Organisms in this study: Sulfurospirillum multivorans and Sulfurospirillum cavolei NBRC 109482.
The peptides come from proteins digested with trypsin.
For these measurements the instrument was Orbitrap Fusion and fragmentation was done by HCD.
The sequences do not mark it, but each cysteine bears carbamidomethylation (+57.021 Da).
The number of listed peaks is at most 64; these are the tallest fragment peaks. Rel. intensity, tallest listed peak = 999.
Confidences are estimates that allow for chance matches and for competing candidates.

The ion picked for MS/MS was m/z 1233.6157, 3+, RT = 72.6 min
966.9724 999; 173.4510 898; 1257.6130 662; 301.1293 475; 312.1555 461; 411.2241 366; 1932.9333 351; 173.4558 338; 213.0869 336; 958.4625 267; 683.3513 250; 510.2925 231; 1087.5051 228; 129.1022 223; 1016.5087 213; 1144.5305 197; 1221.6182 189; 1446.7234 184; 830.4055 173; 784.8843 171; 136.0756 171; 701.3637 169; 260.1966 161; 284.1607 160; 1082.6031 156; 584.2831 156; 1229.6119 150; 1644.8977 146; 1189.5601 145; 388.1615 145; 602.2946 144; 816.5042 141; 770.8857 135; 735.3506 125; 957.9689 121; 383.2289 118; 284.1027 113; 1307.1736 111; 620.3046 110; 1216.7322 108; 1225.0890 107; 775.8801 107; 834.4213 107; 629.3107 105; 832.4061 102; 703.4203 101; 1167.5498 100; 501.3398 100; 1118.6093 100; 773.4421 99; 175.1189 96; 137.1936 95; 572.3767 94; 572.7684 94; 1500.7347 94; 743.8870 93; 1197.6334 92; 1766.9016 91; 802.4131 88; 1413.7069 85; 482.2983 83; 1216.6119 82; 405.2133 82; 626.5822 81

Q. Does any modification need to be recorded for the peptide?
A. None.

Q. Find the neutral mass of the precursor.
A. First m/z − 1.00728, then × 3: 3697.825 Da.

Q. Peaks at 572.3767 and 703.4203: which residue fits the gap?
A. Gap 131.0436: methionine (M), residue mass 131.0405.

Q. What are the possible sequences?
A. YHSLTVEQEGLPDVVVPTAYSTDDHEIMALQIK [0.99]

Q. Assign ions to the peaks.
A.
260.20  y2 +IK
501.34  y4 +LQ
572.38  y5 +A
703.42  y6 +M
816.50  y7 +I
1082.60  y9 +HE
1197.63  y10 +D
1413.71  y12 +TD
1500.73  y13 +S
832.41  y14++ +Y
1932.93  y17 +PTA
966.97  y17++
1016.51  y18++ +V
1221.62  y22++
301.13  b2 +YH
388.16  b3 +S
602.29  b5 +LT
701.36  b6 +V
830.41  b7 +E
958.46  b8 +Q
1087.51  b9 +E
1144.53  b10 +G
572.77  b10++
1257.61  b11 +L
629.31  b11++
735.35  b13++ +PD
784.88  b14++ +V
834.42  b15++ +V
1766.90  b16 +V
129.10  y1-H2O
957.97  y17-H2O++
584.28  b5-H2O
683.35  b6-H2O
620.30  b11-H2O++
775.88  b14-H2O++
802.41  a7
1229.61  a11
213.09  int PD
312.16  int PDV
411.22  int PDVV
510.29  int PDVVV
136.08  Imm-Y

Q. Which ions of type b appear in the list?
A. b2, b3, b5, b6, b7, b8, b9, b10, b11, b13, b14, b15 and b16.

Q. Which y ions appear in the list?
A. y2, y4, y5, y6, y7, y9, y10, y12, y13, y14, y17, y18 and y22.

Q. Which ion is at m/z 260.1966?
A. Identity of m/z 260.1966: y2 - the last 2 residues (IK), charge 1+.

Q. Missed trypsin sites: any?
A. None were missed.